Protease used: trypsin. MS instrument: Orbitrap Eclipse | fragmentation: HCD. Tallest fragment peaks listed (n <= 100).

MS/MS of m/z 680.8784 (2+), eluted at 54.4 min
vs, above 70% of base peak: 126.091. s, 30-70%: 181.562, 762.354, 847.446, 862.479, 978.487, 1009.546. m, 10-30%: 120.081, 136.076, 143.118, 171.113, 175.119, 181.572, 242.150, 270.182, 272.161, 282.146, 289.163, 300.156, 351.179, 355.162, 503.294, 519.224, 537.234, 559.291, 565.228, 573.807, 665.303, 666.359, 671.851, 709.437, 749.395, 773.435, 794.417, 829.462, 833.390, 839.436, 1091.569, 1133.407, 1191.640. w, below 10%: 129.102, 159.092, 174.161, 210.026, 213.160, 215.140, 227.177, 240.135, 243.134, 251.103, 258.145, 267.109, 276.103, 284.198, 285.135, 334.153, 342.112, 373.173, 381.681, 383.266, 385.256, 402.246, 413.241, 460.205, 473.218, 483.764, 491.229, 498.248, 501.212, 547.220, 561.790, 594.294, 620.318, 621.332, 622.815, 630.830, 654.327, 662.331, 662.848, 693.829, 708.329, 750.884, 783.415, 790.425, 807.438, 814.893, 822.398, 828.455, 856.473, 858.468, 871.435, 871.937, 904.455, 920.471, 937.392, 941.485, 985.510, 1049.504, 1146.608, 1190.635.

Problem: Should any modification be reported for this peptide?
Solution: Yes, the peptide bears acetylation on K7.

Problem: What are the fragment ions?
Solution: 175.119 is y1 +R; 620.318 is y5; 790.425 is y6 +K[Acetyl]; 847.446 is y7 +G; 978.487 is y8 +M; 1091.569 is y9 +L; 1190.635 is y10 +V; 171.113 is b2 +AV; 270.182 is b3 +V; 383.266 is b4 +L; 143.118 is a2; 126.091 is imm. K(ac)-17; 1191.640 is y10 M+1

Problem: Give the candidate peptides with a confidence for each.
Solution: AVVLMGK[Acetyl]NTMVR, 0.99

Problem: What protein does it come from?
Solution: Large ribosomal subunit protein uL10 (RPP0, P05317), residues 49 to 60.

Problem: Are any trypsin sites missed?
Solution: No.

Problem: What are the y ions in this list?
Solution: y1, y5, y6, y7, y8, y9 and y10.

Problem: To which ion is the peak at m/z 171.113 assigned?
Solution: m/z 171.113 represents b2, namely the first 2 residues (AV), charge 1+.